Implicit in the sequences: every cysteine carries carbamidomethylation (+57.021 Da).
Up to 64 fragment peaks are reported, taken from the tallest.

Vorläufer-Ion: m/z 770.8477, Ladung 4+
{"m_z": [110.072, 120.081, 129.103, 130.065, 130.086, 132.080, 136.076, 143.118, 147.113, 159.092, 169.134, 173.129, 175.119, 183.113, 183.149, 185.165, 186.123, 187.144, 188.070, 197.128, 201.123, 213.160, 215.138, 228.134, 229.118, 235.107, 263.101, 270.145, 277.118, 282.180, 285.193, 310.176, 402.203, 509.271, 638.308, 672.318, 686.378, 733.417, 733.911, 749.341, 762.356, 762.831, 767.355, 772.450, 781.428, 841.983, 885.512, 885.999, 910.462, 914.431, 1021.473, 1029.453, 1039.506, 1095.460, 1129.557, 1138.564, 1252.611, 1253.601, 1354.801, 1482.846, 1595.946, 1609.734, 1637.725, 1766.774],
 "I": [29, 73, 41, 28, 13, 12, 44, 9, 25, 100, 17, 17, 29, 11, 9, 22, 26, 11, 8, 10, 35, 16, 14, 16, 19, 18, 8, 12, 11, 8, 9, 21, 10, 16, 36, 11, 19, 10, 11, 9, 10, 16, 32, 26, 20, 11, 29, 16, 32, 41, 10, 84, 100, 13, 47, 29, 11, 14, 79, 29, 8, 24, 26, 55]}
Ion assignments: 147.113 -> y1 | 310.176 -> y2 | 509.271 -> y4 | 638.308 -> y5 | 767.355 -> y6 | 914.431 -> y7 | 1029.453 -> y8 | 186.123 -> b2 | 285.193 -> b3 | 672.318 -> b6 | 762.831 -> b14(2+) | 1637.725 -> b15 | 1766.774 -> b16 | 129.103 -> y1-H2O | 130.086 -> y1-NH3 | 749.341 -> y6-H2O | 1609.734 -> a15 | 201.123 -> int VE-CO | 229.118 -> int VE | 235.107 -> int DF-CO | 263.101 -> int DF | 277.118 -> int FE | 110.072 -> imm. H | 120.081 -> imm. F | 136.076 -> imm. Y | 159.092 -> imm. W
Sequence: GKVEEEPESHEDTGLEWVDFEEAQYK - 99%
Modifications: none | Chemical formula: C135H194N32O51 | Calculated monoisotopic mass: 3079.3571 Da | Precursor error: +1.5 ppm | Explained intensity: 51% | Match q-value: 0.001

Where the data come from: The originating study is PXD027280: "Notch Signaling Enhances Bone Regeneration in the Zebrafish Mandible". organism=Danio rerio. Sample conditions: material: regenerating mandible tissue. Protease: trypsin. What were the spectra measured on? Q Exactive HF. The software merged each recognised isotope cluster into one peak at charge 1.